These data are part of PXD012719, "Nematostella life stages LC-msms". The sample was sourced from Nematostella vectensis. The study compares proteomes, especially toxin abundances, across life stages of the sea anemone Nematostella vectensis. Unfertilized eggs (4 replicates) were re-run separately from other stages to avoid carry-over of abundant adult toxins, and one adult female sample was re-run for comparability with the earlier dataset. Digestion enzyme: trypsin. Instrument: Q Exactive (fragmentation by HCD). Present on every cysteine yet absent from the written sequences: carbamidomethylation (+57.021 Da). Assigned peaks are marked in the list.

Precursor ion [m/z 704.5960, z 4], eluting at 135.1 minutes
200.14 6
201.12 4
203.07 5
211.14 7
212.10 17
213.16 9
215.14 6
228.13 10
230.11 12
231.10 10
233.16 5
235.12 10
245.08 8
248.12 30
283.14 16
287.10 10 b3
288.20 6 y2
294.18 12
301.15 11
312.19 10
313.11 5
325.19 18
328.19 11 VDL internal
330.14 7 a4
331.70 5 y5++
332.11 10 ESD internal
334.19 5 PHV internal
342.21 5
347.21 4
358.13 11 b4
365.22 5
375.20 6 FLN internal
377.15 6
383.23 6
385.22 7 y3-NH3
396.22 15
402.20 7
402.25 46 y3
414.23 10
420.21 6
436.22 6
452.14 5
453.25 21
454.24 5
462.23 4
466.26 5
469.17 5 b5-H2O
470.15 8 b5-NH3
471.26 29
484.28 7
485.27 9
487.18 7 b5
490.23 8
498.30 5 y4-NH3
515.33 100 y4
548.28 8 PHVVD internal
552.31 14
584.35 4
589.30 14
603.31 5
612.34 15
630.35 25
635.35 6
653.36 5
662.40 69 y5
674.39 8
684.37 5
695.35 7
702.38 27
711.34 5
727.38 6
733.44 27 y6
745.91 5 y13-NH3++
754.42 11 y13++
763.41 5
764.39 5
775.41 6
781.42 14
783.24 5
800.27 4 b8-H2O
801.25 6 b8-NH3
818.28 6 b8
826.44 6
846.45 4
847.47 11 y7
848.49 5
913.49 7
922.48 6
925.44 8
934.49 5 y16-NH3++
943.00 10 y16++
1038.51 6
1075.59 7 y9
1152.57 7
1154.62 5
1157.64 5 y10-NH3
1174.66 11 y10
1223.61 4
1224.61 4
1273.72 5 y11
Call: GDNAESDEITEFPHVVDLNAFLNIR
Estimated probability: 0.99
Modifications: none; Molecular formula: C123H187N33O43; Precursor error: +3.1 ppm; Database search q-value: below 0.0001; Precursor neutral mass: 2814.355 Da; Stretches of unproven order: G1-N3, S6-E8, T10-F12, P13-H14, D17-L18, I24-R25